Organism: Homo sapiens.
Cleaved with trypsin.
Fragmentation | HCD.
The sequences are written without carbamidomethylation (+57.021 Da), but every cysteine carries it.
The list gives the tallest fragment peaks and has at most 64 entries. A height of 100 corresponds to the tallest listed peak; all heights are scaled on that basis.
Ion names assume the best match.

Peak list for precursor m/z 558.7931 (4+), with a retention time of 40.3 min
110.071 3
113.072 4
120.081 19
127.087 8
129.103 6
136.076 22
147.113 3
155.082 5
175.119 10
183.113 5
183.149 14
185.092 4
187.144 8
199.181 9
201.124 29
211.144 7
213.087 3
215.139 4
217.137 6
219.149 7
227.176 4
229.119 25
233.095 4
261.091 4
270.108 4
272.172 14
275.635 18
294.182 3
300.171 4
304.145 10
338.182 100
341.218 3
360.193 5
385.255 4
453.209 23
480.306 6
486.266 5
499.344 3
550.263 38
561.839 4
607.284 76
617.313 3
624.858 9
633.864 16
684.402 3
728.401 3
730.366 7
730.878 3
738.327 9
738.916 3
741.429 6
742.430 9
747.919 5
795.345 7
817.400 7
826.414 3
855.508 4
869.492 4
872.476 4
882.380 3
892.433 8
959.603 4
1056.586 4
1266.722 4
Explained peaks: 175.12 is y(1), 338.18 is y(2), 453.21 is y(3), 550.26 is y(4), 275.64 is y(4)^2, 607.28 is y(5), 304.15 is y(5)^2, 738.33 is y(6), 795.35 is y(7), 882.38 is y(8), 229.12 is b(2), 747.92 is b(14)^2, 738.92 is b(14)-H2O^2, 201.12 is a(2), 127.09 is int. GP-CO, 155.08 is int. GP, 183.15 is int. PI-CO, 185.09 is int. PD-CO, 187.14 is int. IT-CO, 211.14 is int. PI, 213.09 is int. PD, 215.14 is int. IT, 270.11 is int. GPD, 110.07 is Imm-H, 136.08 is Imm-Y
Peptide call: VEPITKHIGLVYSGMGPDYR
Confidence: 0.90
Not ruled out: none
Molecular formula: C101H158N26O29S | Calculated monoisotopic mass: 2231.1409 Da | Precursor mass error: +1.1 ppm | Share of listed intensity explained: 66% | Protein: Proteasome subunit alpha type-2 (PSMA2, P25787) | Location: 65-84 | Organism: Homo sapiens | Order not shown by the fragments: V1-E2, P3-Y12